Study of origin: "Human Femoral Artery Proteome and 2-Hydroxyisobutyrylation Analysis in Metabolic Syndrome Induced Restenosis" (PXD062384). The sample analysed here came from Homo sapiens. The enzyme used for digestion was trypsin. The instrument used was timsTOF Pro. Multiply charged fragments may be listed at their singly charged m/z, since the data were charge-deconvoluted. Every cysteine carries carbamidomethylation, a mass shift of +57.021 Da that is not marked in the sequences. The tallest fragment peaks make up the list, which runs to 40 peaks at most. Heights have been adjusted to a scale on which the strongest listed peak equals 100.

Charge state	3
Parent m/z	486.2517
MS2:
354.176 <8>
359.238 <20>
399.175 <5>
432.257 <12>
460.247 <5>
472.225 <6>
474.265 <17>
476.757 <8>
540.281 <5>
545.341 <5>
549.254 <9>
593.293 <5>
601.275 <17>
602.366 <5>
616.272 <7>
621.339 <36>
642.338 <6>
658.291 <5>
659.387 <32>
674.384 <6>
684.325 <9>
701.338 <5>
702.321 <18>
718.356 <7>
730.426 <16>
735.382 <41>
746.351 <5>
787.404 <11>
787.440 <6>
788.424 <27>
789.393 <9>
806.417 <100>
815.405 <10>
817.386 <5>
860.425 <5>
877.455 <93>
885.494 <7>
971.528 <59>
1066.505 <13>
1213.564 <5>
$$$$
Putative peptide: REWETLHNFPK
How sure: 90%
Formula: C67H97N19O18; Precursor error: +5.1 ppm; Explained intensity: 11%; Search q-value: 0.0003; Neutral mass: 1455.733 Da; Residues whose order the peaks leave open: R1-W3, H7-N8, P10-K11
Explained peaks: 472.225 -> b3, 601.275 -> b4, 642.338 -> y5, 702.321 -> b5, 815.405 -> b6, 1066.505 -> b8, 1213.564 -> b9